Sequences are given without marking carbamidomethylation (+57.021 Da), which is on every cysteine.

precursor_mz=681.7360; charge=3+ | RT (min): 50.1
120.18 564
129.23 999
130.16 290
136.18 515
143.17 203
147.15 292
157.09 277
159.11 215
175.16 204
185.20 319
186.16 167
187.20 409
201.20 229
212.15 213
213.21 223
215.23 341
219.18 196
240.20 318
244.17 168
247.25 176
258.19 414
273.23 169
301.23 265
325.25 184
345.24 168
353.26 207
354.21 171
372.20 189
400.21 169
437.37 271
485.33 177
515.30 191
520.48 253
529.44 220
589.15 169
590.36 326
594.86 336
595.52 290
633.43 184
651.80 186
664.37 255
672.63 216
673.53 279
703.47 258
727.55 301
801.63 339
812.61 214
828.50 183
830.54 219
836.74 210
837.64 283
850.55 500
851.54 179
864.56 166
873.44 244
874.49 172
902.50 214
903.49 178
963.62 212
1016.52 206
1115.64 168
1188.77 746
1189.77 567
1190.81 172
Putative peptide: GVTIASGGVLPNIHPELLKK
Chance of being right: 0.99
Close rivals: none
Modified residues: none
Theoretical neutral mass: 2042.1888 Da
Precursor error: -1.3 ppm
Cleavages seen: 7 of 19
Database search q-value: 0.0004
Measured neutral mass: 2042.186 Da
Order not fixed by the main ion series: G1-V2, I4-A5, S6-L10, P11-I13, P15-K19
Labelled peaks:
147.15 → y_1 +K
727.55 → y_6
864.56 → y_7 +H
1188.77 → y_10 +PNI
594.86 → y_10^2
801.63 → y_15^2
157.09 → b_2 +GV
258.19 → b_3 +T
590.36 → b_13^2
240.20 → b_3-H2O
353.26 → b_4-H2O
129.23 → a_2 or y_1-H2O
1189.77 → y_10 iso1

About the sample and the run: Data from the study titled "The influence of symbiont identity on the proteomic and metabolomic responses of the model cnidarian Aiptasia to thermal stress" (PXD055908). The sample comes from Exaiptasia diaphana. Experimental condition: material: host tissue fraction (symbionts removed). Proteins were cut into peptides with trypsin. Tandem mass spectra were obtained on Orbitrap Fusion Lumos by means of HCD fragmentation. Low-resolution MS/MS; allow 0.5 m/z on fragment masses.